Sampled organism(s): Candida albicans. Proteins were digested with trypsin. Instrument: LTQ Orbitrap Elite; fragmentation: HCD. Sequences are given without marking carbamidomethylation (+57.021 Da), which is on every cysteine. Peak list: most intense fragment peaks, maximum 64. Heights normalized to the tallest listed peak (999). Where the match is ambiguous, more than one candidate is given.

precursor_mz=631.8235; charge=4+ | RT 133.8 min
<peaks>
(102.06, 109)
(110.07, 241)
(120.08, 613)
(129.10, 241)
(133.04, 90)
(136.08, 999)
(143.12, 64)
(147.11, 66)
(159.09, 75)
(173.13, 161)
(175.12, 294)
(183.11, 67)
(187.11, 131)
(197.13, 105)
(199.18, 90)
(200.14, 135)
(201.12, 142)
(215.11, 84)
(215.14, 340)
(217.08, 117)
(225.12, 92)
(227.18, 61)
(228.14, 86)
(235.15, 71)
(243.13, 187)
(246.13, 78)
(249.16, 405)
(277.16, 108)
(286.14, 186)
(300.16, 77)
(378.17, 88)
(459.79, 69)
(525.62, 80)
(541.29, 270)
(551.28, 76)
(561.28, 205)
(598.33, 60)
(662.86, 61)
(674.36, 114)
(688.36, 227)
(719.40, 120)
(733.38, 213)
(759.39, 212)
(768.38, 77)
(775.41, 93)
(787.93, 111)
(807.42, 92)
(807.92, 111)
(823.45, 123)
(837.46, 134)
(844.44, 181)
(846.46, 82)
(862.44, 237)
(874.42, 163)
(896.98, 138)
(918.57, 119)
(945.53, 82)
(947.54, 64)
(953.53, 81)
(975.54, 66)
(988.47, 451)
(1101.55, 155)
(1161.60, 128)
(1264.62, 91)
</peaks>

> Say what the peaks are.
Imm-E 102.06
Imm-H 110.07
Imm-F 120.08
Imm-Y 136.08
internal SL-CO 173.13
y1 175.12
internal SL-H2O 183.11
internal DV-CO 187.11
internal LT-H2O 197.13
internal IN-CO 200.14
internal SL 201.12
internal DV 215.11
internal LT 215.14
internal EL-H2O 225.12
internal IN 228.14
internal EL 243.13
internal YI-CO 249.16
internal YI 277.16
internal ADV 286.14
internal LAD 300.16
internal DVY 378.17
y5 541.29
y10 2+ 551.28
b4 561.28
b5 674.36
y6 688.36
y7 759.39
b6 775.41
b7-H2O 844.44
b7 862.44
y8 874.42
a8 947.54
b8 975.54
y9 988.47
y10 1101.55
b10 1161.60
y11 1264.62

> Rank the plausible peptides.
FRQELTSLADVYINDAFGTAHR (99%)

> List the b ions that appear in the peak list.
b4, b5, b6, b7, b8 and b10.

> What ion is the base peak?
m/z 136.08 represents Imm-Y, namely the immonium ion of tyrosine.